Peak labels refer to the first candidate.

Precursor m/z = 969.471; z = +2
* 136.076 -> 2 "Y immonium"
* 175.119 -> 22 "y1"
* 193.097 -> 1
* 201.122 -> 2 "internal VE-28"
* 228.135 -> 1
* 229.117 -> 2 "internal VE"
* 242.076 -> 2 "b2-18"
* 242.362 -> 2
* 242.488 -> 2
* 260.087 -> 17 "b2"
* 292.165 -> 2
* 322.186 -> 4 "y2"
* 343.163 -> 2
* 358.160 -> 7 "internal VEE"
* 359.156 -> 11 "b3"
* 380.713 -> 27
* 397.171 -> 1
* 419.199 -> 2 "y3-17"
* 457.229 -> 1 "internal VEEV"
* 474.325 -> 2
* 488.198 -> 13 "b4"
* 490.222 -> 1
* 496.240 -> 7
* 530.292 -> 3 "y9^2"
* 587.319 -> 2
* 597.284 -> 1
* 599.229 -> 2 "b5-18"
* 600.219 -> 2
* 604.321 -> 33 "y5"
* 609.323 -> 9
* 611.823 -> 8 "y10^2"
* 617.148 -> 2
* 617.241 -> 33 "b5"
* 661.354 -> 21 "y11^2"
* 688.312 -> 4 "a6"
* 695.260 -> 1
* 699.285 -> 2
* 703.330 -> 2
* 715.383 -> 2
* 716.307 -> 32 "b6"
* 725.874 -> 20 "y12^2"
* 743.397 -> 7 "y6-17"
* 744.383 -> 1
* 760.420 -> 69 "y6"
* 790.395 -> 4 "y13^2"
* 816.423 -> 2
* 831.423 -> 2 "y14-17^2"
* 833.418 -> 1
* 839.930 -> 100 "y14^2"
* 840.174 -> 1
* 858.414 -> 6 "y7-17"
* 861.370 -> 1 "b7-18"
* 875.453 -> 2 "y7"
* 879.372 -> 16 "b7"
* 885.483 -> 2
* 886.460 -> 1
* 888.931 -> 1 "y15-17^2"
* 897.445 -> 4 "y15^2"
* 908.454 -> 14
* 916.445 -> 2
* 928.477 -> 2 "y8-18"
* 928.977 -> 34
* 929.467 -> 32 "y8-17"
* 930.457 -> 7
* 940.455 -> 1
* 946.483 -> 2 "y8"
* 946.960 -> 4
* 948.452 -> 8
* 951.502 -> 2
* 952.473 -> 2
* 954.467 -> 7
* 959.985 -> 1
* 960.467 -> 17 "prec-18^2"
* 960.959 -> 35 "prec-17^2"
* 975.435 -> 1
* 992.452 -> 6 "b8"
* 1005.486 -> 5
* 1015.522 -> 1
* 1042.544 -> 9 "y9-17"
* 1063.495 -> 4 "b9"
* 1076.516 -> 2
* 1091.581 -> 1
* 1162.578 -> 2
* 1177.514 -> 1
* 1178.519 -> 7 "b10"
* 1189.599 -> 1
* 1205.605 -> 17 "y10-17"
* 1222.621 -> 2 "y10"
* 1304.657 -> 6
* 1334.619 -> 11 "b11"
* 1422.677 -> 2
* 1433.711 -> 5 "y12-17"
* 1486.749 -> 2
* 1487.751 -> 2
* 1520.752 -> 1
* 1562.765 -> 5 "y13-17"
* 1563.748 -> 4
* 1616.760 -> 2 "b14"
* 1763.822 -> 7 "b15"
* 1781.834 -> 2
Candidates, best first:
1. (+57.02)-SDVEEVYLADRPANFR, 0.60
2. SD(+57.02)VEEVYLADRPANFR, 0.10
The doubt is over which residue is modified.
Observed mass: 1936.927 Da

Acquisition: The proteins had been digested by trypsin. The fragmentation method was HCD, and the measurements were made on Q Exactive.